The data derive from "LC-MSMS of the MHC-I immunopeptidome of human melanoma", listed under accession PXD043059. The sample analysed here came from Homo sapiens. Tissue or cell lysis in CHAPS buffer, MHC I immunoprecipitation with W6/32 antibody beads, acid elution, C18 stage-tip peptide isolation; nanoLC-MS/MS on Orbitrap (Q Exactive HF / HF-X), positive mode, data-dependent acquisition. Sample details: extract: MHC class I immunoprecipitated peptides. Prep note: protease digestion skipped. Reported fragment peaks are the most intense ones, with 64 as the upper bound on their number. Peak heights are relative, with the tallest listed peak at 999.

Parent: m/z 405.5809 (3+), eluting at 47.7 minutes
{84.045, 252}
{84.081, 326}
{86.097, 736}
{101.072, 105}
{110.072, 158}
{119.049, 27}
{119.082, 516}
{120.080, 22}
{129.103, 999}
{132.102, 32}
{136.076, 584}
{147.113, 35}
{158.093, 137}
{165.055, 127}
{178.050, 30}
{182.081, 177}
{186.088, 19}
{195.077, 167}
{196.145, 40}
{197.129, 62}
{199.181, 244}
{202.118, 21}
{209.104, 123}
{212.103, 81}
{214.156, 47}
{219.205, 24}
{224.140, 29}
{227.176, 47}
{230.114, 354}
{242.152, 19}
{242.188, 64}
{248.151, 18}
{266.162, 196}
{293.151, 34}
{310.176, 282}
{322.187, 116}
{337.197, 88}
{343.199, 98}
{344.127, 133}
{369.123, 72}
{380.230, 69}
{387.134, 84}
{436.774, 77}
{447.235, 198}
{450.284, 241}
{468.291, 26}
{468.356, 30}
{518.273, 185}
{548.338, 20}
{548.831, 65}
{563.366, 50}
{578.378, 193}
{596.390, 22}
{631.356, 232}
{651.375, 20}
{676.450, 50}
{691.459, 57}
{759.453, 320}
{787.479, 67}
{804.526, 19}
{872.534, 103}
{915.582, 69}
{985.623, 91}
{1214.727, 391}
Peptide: TQLLKLAHKY, 99%
Modified residues: none
Formula: C57H95N15O14
Theoretical neutral mass: 1213.7183 Da
Share of listed intensity explained: 66%
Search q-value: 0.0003
Residues the ladder does not order: T1-Q2
Annotated peaks: Imm-Q-NH3 = 84.045, Imm-K-NH3 = 84.081, Imm-L/I = 86.097, Imm-Q = 101.072, Imm-H = 110.072, Imm-Y = 136.076, y1+ = 182.081, int LL-CO = 199.181, a2+ = 202.118, int AH = 209.104, b2-H2O+ = 212.103, int QL-CO = 214.156, int LL = 227.176, b2+ = 230.114, int QL = 242.152, int LK = 242.188, int HK = 266.162, y2-NH3+ = 293.151, y2+ = 310.176, int LAH = 322.187, int AHK = 337.197, b3+ = 343.199, y6++ = 380.230, y7++ = 436.774, y3+ = 447.235, int KLAH = 450.284, int LLKL = 468.356, y4+ = 518.273, y9-NH3++ = 548.831, y5+ = 631.356, y6+ = 759.453, y7+ = 872.534, y8+ = 985.623, parent+ = 1214.727